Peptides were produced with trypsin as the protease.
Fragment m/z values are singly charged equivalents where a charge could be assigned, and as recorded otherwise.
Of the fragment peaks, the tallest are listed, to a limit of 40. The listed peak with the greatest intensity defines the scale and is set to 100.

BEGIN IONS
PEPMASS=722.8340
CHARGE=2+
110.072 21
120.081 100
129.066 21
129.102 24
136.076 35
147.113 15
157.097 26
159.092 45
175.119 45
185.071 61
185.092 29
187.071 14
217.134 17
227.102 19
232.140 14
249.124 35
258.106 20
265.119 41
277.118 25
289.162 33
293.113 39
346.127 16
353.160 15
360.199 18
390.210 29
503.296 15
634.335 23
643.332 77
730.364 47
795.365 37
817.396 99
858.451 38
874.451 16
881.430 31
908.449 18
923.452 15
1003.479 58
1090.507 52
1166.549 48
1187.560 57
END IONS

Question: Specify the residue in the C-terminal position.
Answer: R, that is, arginine.

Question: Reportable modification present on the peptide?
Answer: No, nothing to report.

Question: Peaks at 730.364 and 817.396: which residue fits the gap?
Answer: The residue mass of serine (S) is 87.032, which matches the gap of 87.032.

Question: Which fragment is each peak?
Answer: 175.119 y1; 232.140 y2; 360.199 y4; 643.332 y6; 730.364 y7; 817.396 y8; 1003.479 y9; 1090.507 y10; 1187.560 y11; 129.066 b2; 258.106 b3; 159.092 immonium W

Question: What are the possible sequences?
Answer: AGEPSWSSPWGAGR, probability 0.99

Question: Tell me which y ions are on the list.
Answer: y1, y2, y4, y6, y7, y8, y9, y10 and y11.

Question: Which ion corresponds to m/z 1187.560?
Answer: The identity of the m/z 1187.560 peak is y11: the last 11 residues (PSWSSPWGAGR), charge 1+.